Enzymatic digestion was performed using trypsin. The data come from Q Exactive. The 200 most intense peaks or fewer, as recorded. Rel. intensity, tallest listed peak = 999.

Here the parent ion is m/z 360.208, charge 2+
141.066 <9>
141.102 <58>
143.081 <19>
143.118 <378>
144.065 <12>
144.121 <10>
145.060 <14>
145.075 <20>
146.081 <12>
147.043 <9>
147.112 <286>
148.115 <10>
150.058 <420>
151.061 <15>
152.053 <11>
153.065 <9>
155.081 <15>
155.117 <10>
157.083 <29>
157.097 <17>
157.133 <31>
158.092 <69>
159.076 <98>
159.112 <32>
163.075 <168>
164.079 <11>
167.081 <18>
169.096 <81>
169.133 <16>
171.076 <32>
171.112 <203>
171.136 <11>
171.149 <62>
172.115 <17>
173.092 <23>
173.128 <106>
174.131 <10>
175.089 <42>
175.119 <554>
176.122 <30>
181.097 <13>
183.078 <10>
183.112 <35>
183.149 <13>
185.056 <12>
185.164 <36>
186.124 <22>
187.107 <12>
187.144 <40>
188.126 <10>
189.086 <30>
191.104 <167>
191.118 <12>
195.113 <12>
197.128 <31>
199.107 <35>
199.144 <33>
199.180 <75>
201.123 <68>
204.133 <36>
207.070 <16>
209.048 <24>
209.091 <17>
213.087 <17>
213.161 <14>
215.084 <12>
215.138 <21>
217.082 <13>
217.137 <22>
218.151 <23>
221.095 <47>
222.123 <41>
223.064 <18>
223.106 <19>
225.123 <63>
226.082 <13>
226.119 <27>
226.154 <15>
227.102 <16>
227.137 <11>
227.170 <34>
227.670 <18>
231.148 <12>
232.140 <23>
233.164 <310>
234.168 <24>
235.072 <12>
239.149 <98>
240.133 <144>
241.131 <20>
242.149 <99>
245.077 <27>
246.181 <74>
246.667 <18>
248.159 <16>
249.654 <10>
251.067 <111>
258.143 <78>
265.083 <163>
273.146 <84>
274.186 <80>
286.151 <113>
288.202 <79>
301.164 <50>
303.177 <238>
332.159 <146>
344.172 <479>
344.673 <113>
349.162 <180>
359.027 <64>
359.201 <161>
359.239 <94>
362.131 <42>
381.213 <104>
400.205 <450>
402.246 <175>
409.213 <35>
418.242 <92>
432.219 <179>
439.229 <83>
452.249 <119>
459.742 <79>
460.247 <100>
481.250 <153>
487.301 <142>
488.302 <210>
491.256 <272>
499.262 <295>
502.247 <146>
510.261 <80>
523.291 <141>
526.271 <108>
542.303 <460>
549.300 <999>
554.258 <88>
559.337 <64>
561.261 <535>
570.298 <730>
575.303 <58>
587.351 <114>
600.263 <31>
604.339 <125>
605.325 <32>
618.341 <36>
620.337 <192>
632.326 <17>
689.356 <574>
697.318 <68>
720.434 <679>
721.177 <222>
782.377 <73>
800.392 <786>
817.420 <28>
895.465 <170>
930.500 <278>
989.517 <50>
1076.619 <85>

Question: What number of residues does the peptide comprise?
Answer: 7 residues in total.

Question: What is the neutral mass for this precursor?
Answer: Multiplying (m/z − 1.00728) by 2 gives a neutral mass of 718.401 Da.

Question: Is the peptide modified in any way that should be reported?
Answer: None to report.

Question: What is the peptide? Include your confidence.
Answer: VAPAYAK
Probability: 98%

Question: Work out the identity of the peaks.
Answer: 147.112 (y1); 218.151 (y2); 381.213 (y3); 452.249 (y4); 549.300 (y5); 620.337 (y6); 171.112 (b2); 201.123 (y2-NH3); 143.118 (a2); 144.121 (a2 isotope); 148.115 (y1 isotope); 172.115 (b2 isotope)

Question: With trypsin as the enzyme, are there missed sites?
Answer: None.

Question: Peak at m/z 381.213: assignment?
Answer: The peak at m/z 381.213 belongs to y3, i.e. the last 3 residues (YAK), charge 1+.

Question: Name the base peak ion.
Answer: That peak, m/z 549.300, is y5: the last 5 residues (PAYAK), charge 1+.